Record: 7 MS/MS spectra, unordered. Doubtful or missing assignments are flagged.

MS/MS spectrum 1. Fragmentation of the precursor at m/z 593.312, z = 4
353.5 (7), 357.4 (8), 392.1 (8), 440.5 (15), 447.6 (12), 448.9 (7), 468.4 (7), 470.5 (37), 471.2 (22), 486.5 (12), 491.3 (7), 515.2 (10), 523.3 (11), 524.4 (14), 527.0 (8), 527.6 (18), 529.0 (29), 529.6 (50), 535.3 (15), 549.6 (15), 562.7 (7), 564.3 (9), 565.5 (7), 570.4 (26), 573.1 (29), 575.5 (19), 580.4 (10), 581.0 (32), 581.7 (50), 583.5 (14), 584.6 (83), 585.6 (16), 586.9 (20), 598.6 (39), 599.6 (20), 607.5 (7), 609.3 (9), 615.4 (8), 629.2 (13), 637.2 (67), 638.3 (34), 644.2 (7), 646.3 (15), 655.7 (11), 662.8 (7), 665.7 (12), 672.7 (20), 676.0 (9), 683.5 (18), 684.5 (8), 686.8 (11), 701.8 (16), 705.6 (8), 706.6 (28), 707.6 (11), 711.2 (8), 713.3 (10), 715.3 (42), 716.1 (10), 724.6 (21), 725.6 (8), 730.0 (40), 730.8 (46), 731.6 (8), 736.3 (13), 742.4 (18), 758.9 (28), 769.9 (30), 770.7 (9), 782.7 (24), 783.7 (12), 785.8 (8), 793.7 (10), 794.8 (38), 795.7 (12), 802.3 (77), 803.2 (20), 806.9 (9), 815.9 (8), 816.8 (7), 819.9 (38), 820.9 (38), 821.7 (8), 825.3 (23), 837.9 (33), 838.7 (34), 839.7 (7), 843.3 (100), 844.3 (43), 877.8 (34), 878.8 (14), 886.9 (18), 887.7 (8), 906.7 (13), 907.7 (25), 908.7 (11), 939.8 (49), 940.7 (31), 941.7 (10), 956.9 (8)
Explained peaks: [(580.4, "b6-H2O"), (637.2, "y11++"), (683.5, "y6"), (684.5, "y6 isotope"), (730.0, "y13++"), (794.8, "y14++ or b15++"), (837.9, "y15++")]
Best hit: KVVISAPSEDAPM(ox)FVVGVNHEK selected as M+1
Probability correct: 95%
Could also be: none
Elemental formula: C105H169N27O33S
Matched intensity: 10%

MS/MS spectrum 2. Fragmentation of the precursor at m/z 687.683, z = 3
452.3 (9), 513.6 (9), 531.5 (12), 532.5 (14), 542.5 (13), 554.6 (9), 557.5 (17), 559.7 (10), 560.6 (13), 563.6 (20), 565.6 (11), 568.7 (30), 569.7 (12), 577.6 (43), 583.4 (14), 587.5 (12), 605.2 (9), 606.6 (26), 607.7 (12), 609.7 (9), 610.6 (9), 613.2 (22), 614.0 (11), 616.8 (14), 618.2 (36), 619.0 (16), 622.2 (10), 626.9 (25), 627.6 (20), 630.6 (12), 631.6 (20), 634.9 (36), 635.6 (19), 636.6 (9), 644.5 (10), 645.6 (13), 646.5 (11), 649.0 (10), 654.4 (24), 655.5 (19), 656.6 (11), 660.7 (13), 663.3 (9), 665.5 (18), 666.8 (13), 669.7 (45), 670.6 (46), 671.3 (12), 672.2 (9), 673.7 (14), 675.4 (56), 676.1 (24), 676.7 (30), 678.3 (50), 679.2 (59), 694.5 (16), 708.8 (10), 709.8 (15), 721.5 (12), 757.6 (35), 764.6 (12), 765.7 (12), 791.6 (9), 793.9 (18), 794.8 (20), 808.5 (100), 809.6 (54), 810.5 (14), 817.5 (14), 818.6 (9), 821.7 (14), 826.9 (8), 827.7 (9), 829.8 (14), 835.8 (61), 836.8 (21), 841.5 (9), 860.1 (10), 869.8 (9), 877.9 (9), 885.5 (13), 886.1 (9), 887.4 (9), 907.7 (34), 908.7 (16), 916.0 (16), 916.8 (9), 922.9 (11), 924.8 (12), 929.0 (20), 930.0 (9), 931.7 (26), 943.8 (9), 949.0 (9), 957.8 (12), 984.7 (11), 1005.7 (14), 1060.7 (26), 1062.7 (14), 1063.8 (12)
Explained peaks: [(531.5, "y4"), (627.6, "b13++"), (694.5, "y5"), (808.5, "y6"), (809.6, "y6 isotope"), (835.8, "y15++"), (907.7, "y7"), (908.7, "y7 isotope"), (957.8, "y18++")]
Best hit: FGSVGVAHN(deam)GNLVNYNELR
Probability correct: 50%
Could also be: FGSVGVAHNGNLVN(deam)YNELR (15%); FGSVGVAHNGN(deam)LVNYNELR (10%); FGSVGVAHNGNLVNYNELR selected as M+1 (10%)
A deamidated peptide is hard to tell from a heavier isotope of the unmodified one.

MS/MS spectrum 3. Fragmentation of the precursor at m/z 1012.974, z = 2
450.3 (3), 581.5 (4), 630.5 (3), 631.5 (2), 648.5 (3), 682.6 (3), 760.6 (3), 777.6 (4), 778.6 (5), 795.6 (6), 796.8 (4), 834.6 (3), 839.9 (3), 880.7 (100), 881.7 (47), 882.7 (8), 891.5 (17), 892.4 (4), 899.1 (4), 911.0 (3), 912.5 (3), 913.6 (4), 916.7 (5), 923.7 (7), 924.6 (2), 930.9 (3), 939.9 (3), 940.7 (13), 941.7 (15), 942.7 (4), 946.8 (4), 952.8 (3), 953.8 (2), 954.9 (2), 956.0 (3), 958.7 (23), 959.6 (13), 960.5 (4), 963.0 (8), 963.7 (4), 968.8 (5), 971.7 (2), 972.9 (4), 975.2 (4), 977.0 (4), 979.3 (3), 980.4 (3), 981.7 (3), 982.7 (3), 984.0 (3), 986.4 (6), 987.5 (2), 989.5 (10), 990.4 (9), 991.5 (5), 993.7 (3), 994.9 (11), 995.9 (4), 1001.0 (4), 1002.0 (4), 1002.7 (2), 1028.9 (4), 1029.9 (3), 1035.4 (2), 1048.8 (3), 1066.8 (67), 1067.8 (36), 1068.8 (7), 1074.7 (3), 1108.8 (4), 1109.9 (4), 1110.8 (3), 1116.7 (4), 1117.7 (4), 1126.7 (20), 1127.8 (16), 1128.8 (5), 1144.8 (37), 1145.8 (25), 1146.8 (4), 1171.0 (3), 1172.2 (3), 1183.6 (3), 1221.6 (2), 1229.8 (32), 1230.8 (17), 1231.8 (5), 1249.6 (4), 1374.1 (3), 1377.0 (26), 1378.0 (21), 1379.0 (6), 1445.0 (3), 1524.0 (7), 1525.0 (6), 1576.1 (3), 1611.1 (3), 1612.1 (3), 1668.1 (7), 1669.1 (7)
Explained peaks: [(581.5, "y4"), (630.5, "b6-H2O"), (648.5, "b6"), (682.6, "y5"), (777.6, "b7-H2O"), (778.6, "b7-NH3"), (795.6, "b7"), (796.8, "b7 isotope"), (834.6, "y13++"), (880.7, "y7"), (881.7, "y7 isotope"), (940.7, "b8-H2O"), (941.7, "b8-NH3"), (942.7, "b8-NH3 isotope"), (958.7, "b8"), (959.6, "b8 isotope"), (1048.8, "y8-H2O"), (1066.8, "y8"), (1067.8, "y8 isotope"), (1126.7, "b9-H2O"), (1144.8, "b9"), (1145.8, "b9 isotope"), (1229.8, "y9"), (1230.8, "y9 isotope"), (1377.0, "y10"), (1378.0, "y10 isotope"), (1524.0, "y11"), (1525.0, "y11 isotope"), (1668.1, "y13"), (1669.1, "y13 isotope")]
Best hit: DQIGSFFYWPTTMFQR selected as M+1
Probability correct: 99%
Could also be: none
Elemental formula: C96H130N22O25S
Matched intensity: 65%

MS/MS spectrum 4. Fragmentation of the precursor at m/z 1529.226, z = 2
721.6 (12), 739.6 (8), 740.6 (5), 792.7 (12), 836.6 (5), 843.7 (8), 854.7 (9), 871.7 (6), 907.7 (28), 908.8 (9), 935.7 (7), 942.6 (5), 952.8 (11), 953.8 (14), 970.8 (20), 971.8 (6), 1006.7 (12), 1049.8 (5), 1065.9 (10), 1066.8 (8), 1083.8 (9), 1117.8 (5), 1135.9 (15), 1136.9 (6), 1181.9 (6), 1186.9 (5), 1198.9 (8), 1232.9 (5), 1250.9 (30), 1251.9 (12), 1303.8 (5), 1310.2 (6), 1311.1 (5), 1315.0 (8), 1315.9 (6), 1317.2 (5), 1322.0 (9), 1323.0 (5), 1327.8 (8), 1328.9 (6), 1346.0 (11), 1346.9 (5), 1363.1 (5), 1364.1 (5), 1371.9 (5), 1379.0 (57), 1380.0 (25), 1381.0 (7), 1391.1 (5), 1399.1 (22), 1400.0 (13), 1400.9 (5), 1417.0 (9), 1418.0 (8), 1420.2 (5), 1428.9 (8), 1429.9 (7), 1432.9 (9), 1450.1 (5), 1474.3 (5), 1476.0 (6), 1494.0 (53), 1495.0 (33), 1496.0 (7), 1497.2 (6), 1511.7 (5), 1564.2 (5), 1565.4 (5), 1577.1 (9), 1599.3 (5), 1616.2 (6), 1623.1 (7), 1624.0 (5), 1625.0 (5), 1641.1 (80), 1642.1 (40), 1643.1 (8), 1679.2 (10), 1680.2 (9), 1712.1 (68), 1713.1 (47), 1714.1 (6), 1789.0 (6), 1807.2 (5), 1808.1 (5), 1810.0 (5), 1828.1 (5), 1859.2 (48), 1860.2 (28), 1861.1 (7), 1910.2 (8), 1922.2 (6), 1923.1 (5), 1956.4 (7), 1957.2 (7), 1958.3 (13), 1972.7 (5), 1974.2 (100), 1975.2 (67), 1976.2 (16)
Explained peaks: [(721.6, "y6"), (739.6, "b7-H2O"), (792.7, "y7"), (843.7, "a8"), (854.7, "b8-NH3"), (871.7, "b8"), (907.7, "y8"), (908.8, "y8 isotope"), (952.8, "b9-H2O"), (953.8, "b9-NH3"), (970.8, "b9"), (971.8, "b9 isotope"), (1006.7, "y9"), (1065.9, "b10-H2O"), (1083.8, "b10"), (1117.8, "y10-H2O"), (1135.9, "y10"), (1136.9, "y10 isotope"), (1181.9, "b11-NH3"), (1198.9, "b11"), (1232.9, "y11-H2O"), (1250.9, "y11"), (1251.9, "y11 isotope"), (1303.8, "y12-H2O"), (1315.0, "y24++"), (1322.0, "y12"), (1323.0, "y12 isotope"), (1327.8, "b12-H2O"), (1346.0, "b12"), (1346.9, "b12 isotope"), (1379.0, "y13"), (1380.0, "y13 isotope"), (1417.0, "b13"), (1418.0, "b13 isotope"), (1428.9, "y26++"), (1476.0, "y14-H2O"), (1494.0, "y14"), (1495.0, "y14 isotope"), (1623.1, "y15-H2O"), (1641.1, "y15"), (1642.1, "y15 isotope"), (1679.2, "b15"), (1680.2, "b15 isotope"), (1712.1, "y16"), (1713.1, "y16 isotope"), (1807.2, "b17"), (1808.1, "b17 isotope"), (1859.2, "y17"), (1860.2, "y17 isotope"), (1922.2, "b18"), (1923.1, "b18 isotope"), (1974.2, "y18"), (1975.2, "y18 isotope")]
Best hit: TVDLNDVNVIDFAFDGADEVDASM(ox)NLIK selected as M+1
Probability correct: 99%
Could also be: none
Elemental formula: C132H206N32O49S
Matched intensity: 77%

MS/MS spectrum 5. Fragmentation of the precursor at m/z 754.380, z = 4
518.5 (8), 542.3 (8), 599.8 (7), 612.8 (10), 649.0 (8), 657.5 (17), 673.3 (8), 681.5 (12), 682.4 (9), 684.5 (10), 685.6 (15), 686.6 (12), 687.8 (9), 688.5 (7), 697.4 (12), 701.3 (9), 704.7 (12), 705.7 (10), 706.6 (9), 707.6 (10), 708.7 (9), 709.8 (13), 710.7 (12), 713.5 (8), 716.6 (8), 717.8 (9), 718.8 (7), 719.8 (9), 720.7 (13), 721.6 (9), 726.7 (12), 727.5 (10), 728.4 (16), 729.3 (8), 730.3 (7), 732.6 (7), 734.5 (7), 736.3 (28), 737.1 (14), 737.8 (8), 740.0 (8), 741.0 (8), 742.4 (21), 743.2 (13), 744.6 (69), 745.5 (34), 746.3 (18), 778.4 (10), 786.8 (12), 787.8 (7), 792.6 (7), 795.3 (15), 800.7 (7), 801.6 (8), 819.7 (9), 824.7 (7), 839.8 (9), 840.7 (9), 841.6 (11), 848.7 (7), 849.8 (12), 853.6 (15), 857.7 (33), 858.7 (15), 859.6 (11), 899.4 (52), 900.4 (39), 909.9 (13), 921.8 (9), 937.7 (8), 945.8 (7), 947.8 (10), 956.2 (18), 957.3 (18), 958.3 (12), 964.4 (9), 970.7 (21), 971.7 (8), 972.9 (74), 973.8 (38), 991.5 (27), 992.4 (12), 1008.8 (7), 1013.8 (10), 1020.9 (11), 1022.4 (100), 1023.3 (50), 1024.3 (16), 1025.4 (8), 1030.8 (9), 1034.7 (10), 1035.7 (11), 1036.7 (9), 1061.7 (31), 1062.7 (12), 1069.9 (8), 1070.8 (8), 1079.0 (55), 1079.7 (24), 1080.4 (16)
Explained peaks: [(657.5, "y6"), (720.7, "b13++"), (744.6, "y7"), (745.5, "y7 isotope"), (857.7, "y8"), (858.7, "y8 isotope"), (970.7, "y9"), (971.7, "y9 isotope"), (972.9, "b17++"), (1069.9, "y10"), (1079.0, "b19++")]
Best hit: RLDGVPVYTVSN(deam)HDNEFVLISDSNGHK selected as M+1
Probability correct: 65%
Could also be: RLDGVPVYTVSNHDNEFVLISDSNGHK selected as M+2 (15%); RLDGVPVYTVSNHDN(deam)EFVLISDSNGHK selected as M+1 (5%)
A deamidated peptide is hard to tell from a heavier isotope of the unmodified one.

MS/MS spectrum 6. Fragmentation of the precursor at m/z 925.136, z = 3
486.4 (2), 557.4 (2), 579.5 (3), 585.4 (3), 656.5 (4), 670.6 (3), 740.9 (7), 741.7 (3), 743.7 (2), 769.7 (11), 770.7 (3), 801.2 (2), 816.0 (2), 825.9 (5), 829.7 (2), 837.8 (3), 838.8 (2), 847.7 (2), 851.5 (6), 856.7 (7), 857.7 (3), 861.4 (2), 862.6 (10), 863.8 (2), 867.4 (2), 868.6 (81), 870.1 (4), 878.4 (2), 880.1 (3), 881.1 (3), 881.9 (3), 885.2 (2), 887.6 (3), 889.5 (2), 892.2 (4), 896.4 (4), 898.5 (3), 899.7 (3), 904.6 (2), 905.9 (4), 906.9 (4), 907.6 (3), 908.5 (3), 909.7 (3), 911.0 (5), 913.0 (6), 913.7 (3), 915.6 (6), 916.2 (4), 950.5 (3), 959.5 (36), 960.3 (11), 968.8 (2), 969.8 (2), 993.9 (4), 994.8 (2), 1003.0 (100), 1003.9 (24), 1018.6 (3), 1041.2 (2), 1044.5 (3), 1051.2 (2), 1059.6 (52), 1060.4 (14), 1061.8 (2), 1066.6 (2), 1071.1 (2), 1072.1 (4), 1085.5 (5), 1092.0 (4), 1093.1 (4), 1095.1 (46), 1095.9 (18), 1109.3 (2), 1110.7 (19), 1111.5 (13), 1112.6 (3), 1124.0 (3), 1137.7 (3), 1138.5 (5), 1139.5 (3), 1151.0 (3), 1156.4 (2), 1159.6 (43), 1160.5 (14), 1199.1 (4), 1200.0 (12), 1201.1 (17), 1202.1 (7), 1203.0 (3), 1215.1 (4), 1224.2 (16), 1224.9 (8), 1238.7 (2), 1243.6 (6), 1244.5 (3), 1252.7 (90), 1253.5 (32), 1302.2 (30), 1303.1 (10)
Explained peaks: -
Best hit: none found

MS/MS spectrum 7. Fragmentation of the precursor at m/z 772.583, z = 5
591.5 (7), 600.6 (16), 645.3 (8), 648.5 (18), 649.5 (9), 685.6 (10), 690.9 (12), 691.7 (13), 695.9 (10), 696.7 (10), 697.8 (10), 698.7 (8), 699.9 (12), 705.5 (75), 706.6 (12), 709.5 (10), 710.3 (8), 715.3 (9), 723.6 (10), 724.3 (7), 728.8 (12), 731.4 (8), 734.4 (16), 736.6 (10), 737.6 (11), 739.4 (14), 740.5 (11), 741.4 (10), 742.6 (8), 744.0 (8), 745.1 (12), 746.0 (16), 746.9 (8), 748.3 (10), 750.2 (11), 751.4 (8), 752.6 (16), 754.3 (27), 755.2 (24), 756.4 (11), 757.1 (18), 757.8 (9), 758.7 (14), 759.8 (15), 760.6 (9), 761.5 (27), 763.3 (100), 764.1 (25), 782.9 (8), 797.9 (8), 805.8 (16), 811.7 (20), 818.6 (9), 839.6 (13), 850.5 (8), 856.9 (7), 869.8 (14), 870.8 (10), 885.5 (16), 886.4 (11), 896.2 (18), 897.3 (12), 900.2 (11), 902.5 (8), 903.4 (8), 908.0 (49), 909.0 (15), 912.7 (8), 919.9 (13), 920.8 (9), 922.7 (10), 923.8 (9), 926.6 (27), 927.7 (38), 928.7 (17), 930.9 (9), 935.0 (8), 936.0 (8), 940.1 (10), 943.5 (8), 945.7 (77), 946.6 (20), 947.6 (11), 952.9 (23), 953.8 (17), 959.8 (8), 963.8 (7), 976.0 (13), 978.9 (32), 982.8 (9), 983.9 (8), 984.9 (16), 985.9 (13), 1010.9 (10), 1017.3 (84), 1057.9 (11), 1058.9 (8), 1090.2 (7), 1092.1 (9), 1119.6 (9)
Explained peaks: [(591.5, "y5"), (648.5, "y6"), (649.5, "y6 isotope"), (811.7, "y7 or y14++"), (908.0, "b24+++"), (926.6, "y8"), (945.7, "b25+++"), (978.9, "b26+++"), (1017.3, "b27+++")]
Best hit: N(deam)IIHGSDGPETAKNEINLWFKPEELVDYGLDSEK
Probability correct: 20%
Could also be: NIIHGSDGPETAKN(deam)EINLWFKPEELVDYGLDSEK (15%)
The doubt is over which residue is modified.

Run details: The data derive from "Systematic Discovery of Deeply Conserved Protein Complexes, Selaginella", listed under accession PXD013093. Biological source: Selaginella moellendorffii. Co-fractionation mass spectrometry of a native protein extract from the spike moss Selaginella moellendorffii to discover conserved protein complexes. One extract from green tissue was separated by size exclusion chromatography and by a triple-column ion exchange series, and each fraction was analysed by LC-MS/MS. Enzymatic digestion was performed using trypsin. The instrument used was Orbitrap Fusion Lumos. MS2 resolution: low (0.5 m/z tolerance).